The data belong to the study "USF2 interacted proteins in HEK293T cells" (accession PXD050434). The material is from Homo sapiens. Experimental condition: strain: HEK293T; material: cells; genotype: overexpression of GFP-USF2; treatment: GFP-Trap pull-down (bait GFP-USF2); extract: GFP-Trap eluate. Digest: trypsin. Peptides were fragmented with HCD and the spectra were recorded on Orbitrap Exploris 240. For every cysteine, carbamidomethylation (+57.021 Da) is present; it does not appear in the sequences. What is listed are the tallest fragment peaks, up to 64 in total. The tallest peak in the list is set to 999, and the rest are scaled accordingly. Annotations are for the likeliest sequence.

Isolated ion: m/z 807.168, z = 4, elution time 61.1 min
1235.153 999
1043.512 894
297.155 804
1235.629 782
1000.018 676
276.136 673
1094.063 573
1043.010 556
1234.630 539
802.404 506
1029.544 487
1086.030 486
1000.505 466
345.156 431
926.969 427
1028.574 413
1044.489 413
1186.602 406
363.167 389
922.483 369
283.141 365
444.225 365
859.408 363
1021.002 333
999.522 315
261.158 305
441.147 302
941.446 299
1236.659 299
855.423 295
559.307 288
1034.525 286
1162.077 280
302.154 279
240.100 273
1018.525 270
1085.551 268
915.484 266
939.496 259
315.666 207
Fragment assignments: nothing assigned
Assignment: not identified
Neutral mass: 3224.643 Da